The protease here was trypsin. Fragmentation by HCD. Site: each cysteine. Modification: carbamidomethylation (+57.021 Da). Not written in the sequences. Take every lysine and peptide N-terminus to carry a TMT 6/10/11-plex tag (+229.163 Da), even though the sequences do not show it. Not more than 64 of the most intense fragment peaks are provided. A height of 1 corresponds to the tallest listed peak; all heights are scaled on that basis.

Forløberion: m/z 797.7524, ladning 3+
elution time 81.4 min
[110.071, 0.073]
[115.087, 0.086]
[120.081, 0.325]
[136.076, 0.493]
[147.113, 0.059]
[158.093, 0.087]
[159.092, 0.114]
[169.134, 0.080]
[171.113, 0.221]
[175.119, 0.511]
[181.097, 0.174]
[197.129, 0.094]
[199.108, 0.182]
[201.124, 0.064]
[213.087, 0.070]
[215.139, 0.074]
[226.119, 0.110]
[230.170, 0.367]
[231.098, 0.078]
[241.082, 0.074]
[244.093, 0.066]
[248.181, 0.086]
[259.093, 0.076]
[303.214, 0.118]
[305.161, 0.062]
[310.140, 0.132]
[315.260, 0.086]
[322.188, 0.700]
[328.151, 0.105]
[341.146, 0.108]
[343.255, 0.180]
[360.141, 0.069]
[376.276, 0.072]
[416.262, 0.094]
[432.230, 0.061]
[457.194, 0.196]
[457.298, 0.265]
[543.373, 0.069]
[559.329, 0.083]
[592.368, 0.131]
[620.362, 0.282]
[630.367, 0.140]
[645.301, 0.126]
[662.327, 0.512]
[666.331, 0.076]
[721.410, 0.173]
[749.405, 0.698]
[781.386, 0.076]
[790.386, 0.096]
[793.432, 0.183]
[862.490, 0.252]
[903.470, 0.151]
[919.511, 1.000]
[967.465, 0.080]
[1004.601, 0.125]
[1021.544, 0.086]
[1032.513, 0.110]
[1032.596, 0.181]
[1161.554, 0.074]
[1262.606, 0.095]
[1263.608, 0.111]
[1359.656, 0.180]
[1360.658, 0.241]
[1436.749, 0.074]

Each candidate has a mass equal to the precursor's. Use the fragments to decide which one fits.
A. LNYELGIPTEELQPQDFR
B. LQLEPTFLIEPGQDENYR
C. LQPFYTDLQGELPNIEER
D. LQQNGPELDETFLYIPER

(A)

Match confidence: 99%
What each peak is:
ion	m/z
immonium F	120.081
immonium Y	136.076
y1-NH3	158.093
internal LG	171.113
y1	175.119
internal PT-H2O	181.097
internal PT	199.108
internal TE-H2O	213.087
internal QP	226.119
whole tag	230.170
internal TE	231.098
internal EE-H2O	241.082
internal QD	244.093
internal EE	259.093
y2-NH3	305.161
internal PTE-H2O	310.140
a1	315.260
y2	322.188
internal PTE	328.151
internal PQD	341.146
b1	343.255
internal TEE	360.141
internal PTEE	457.194
b2	457.298
a3	592.368
b3	620.362
y5-NH3	645.301
y5	662.327
a4	721.410
b4	749.405
y6	790.386
b5	862.490
y7	903.470
b6	919.511
a7	1004.601
y8	1032.513
b7	1032.596
y9	1161.554
y10	1262.606
y10 M+1	1263.608
y11	1359.656
y11 M+1	1360.658